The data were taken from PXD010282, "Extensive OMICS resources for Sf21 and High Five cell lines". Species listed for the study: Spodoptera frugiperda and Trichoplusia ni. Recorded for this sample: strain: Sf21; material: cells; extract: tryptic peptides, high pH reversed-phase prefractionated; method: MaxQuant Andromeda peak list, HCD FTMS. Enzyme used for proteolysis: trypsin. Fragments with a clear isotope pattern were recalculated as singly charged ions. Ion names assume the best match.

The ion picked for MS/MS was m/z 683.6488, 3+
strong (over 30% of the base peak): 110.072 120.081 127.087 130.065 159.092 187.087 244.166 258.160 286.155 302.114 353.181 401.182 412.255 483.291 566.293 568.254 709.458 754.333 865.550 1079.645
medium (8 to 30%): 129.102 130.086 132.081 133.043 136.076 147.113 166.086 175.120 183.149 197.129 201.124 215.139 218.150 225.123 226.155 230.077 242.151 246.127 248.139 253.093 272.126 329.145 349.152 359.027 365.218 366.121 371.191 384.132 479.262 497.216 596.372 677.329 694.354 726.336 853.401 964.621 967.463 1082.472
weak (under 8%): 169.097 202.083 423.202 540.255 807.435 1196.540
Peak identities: y1 (147.113), y2 (218.150), y3 (365.218), y4 (479.262), y5 (566.293), y6 (694.354), y7 (807.435), y10 (1196.540), b2 (253.093), b3 (384.132), b4 (497.216), b5 (568.254), b6 (754.333), b7 (853.401), b9 (1082.472), y1-H2O (129.102), y1-NH3 (130.086), y2-NH3 (201.124), y6-NH3 (677.329), b3-H2O (366.121), a6 (726.336), int(VND) (329.145), int(SNF) (349.152), immonium H (110.072), immonium F (120.081), immonium C(cam) (133.043), immonium W (159.092)
Putative IDs: {"HDMLAWVNDC(+57.02)LQSNFAK": "confident"}
Modified residues: carbamidomethylation on C10 | Molecular formula: C89H133N25O27S2 | Monoisotopic mass: 2047.9244 Da | Bond coverage: 14 of 16 | Precursor neutral mass: 2047.925 Da